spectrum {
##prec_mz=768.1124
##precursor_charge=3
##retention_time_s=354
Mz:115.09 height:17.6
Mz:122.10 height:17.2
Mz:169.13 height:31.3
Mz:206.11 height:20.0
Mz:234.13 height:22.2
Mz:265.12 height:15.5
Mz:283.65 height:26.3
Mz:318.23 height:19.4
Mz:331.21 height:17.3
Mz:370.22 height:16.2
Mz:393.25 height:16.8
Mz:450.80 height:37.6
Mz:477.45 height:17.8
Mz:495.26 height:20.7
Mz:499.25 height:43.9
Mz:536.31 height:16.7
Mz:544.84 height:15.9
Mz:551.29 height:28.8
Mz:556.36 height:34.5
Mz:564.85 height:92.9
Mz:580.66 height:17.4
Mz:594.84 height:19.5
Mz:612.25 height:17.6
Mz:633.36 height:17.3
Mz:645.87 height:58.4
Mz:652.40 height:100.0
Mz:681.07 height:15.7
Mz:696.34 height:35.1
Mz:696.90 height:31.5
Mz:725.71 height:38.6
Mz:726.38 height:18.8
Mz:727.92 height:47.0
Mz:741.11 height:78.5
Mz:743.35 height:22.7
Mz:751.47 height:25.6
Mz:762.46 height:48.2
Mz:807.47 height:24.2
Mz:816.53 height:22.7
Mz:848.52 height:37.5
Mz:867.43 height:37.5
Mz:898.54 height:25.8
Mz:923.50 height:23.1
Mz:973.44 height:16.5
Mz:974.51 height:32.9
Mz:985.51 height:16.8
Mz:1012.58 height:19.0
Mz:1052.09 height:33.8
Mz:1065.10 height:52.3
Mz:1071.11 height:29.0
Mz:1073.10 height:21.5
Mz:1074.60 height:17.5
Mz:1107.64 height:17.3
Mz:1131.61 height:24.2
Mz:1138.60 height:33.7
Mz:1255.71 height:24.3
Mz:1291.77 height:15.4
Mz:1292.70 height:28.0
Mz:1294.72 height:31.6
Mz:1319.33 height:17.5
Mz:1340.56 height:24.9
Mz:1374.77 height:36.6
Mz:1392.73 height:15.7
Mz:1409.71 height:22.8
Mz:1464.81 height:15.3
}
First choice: (tmtpro)-YK(tmtpro)VEYYPVSGGK(tmtpro) (prob. 99%)
Mods: a TMTpro tag on the N-terminus, a TMTpro tag on K2 and a TMTpro tag on K12 | Formula: C90[13C]21H171N17[15N]6O28 | Precursor mass error: -1.6 ppm | Share of listed intensity explained: 19% | Protein: Collagen alpha-1(XII) chain (COL12A1, Q99715) | Residues: 1415-1426 | Species: Homo sapiens | Observed mass: 2301.315 Da | Order not fixed by the main ion series: Y1-K2, V3-E4, S9-K12
Ions assigned: 652.40 -> y4; 751.47 -> y5 +V; 848.52 -> y6 +P; 450.80 -> b2++ +(tmtpro)-YK(tmtpro); 564.85 -> b4++ +VE; 1291.77 -> b5 +Y; 727.92 -> b6++ +Y

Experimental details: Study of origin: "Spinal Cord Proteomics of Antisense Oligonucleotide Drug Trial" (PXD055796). The material is from Homo sapiens. Sample details: run type: fraction series; material: spinal cord tissue; extract: high-pH reversed-phase peptide fraction; fraction: 23. The protein sample was treated with trypsin for digestion. Instrument and fragmentation method: Orbitrap Astral, HCD.